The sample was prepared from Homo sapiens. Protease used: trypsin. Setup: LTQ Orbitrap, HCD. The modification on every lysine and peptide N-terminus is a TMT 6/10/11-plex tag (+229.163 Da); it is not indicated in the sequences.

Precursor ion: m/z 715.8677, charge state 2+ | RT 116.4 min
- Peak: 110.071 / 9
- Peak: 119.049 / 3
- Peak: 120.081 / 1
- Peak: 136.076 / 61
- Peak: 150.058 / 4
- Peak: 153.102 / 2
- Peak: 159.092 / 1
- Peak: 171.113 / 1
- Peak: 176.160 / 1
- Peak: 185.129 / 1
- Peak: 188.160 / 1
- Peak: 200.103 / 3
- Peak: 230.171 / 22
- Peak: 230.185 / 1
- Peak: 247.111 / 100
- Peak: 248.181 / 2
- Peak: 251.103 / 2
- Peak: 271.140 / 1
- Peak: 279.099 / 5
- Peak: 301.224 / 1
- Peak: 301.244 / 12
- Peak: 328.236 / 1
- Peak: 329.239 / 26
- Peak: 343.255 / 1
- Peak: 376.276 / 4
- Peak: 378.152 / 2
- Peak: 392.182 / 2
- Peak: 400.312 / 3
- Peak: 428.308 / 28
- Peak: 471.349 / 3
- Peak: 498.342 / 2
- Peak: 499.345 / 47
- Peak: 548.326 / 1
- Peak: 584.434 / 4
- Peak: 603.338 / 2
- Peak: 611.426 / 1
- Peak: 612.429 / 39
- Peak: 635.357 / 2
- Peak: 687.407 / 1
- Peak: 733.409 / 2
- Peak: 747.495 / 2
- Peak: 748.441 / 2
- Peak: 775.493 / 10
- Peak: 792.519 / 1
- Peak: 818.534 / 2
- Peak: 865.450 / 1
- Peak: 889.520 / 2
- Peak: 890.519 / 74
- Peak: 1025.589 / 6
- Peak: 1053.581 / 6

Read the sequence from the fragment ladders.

The precursor ion at m/z 715.8677 carries charge 2+, so its neutral mass is 1429.721 Da.

y series, reading in from the C-terminus, initial value water plus a proton (19.018):
y1 150.058: +131.040 = M
y2 247.111: +97.053 = P
y3 378.152: +131.041 = M
Intact peptide (MH+) less the final y ion: 1052.58 = residues not identified by this step

b series from the N-terminal end, starting value H+ (1.007):
b1 329.239: +328.232 = V with the terminal +229.16
b2 428.308: +99.069 = V
b3 499.345: +71.037 = A
b4 612.429: +113.084 = L/I
b5 775.493: +163.064 = Y
b6 890.519: +115.026 = D
b7 1053.581: +163.062 = Y
Whole peptide (MH+, less water) minus the last b ion: 359.14 = residues not identified by this step

The matching sequence is VVALYDYMPM, which has a calculated mass of 1429.719 Da. These steps cannot tell L from I.

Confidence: 99%
Annotation: y2 (247.111) | b6 (890.519) | immonium Y (136.076) | b3 (499.345) | b4 (612.429) | b2 (428.308) | b1 (329.239) | cleaved tag (230.171) | a1 (301.244) | b5 (775.493) | a7 (1025.589) | b7 (1053.581) | internal YD (279.099) | a4 (584.434) | y1 (150.058) | a2 (400.312) | a3 (471.349) | a5 (747.495) | internal LYD (392.182) | y3 (378.152) | internal YD-CO (251.103) | internal VA (171.113) | internal AL (185.129)